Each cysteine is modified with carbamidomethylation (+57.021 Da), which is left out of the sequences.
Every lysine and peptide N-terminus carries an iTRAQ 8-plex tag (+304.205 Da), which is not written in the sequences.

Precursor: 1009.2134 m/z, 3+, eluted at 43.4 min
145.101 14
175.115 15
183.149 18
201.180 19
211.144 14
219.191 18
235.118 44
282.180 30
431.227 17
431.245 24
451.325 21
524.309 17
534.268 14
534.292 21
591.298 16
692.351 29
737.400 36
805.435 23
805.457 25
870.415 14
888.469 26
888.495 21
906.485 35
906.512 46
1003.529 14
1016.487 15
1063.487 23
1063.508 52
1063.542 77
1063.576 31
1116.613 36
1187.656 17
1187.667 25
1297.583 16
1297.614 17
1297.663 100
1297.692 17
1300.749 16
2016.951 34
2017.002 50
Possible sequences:
1) NDGTLTPLAIELSVPHPGGDTFGAVSR (confidence 0.99)
Modified residues: only the fixed ones; Molecular formula: C126[13C]7H213N36[15N]O43; Precursor mass error: +11.9 ppm; Intensity explained: 44%; Order taken from the database: N1-D2, E11-V14, P15-H16, P17-D20, T21-G23, A24-R27
Labelled peaks:
145.101 14 ?
175.115 15 ?
183.149 18 ?
201.180 19 ?
211.144 14 ?
219.191 18 ?
235.118 44 ?
282.180 30 internal-PLA
431.227 17 ?
431.245 24 ?
451.325 21 ?
524.309 17 internal-PLAIE
534.268 14 ?
534.292 21 b2
591.298 16 b3
692.351 29 b4
737.400 36 y7
805.435 23 b5
805.457 25 ?
870.415 14 ?
888.469 26 b6-H2O
888.495 21 ?
906.485 35 b6
906.512 46 ?
1003.529 14 b7
1016.487 15 ?
1063.487 23 ?
1063.508 52 y11
1063.542 77 ?
1063.576 31 ?
1116.613 36 b8
1187.656 17 b9
1187.667 25 ?
1297.583 16 ?
1297.614 17 y13
1297.663 100 b23²⁺
1297.692 17 ?
1300.749 16 b10
2016.951 34 ?
2017.002 50 ?

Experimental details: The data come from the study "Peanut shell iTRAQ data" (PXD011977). Taxonomy: Arachis hypogaea. Peptides were generated by digestion with trypsin. Which instrument? TripleTOF 5600.